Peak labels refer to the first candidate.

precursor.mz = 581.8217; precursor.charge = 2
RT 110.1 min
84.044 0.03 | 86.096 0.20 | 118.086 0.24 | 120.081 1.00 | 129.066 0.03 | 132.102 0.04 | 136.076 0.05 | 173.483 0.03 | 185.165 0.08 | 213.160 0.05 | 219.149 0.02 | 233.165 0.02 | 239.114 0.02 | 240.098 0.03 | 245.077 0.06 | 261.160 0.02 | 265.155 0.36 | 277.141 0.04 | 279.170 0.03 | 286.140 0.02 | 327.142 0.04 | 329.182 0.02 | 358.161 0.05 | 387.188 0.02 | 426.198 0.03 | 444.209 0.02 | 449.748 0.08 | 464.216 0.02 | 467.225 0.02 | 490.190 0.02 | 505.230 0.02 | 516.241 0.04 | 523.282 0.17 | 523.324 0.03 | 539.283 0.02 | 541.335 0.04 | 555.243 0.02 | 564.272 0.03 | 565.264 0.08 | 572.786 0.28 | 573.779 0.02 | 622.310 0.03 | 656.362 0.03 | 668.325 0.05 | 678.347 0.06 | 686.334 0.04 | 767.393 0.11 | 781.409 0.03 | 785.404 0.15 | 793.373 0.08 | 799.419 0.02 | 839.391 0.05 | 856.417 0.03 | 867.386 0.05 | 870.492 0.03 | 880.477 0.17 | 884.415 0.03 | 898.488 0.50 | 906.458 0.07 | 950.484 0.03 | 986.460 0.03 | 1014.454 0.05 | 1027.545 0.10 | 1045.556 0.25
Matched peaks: 118.09 is y1, 265.16 is y2, 622.31 is y5, 950.48 is y9, 213.16 is b2, 541.34 is b6, 656.36 is b7, 785.40 is b8, 898.49 is b9, 1045.56 is b10, 523.32 is b6-H2O, 767.39 is b8-H2O, 880.48 is b9-H2O, 1027.55 is b10-H2O, 185.17 is a2, 870.49 is a9, 233.17 is internal-LF-CO, 245.08 is internal-DE, 261.16 is internal-LF, 286.14 is internal-GLD, 329.18 is internal-LGTG, 358.16 is internal-LDE, 387.19 is internal-TGLD, 505.23 is internal-DELF, 84.04 is imm E-H2O, 86.10 is imm L/I, 120.08 is imm F
Sequence: VLGTGLDELFV
Certainty: near certain, 99%
Calculated mass: 1161.6281 Da
Error: +0.6 ppm
Share of listed intensity explained: 68%
Cleavages seen: 6 of 10
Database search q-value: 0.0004
From protein: GPN-loop GTPase 1 (GPN1, Q9HCN4)
Location: 246-256
Neutral mass: 1161.629 Da
Order taken from the database: V1-L2, G3-L6

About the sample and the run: Taxon: Homo sapiens. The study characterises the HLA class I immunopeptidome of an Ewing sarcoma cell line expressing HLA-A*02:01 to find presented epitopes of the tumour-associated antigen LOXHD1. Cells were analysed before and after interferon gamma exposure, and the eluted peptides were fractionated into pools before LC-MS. Sample details: run type: fraction series; strain: SK-N-MC expressing HLA-A*02:01; material: cells; health: Ewing sarcoma; treatment: interferon gamma; dose: 100 IU/mL; time: 24 h; extract: HLA class I peptides (bb7.2 immunoprecipitation); fraction: 10. Sample preparation did not include digestion with a protease. The instrument was Orbitrap Fusion, and the fragmentation method was HCD.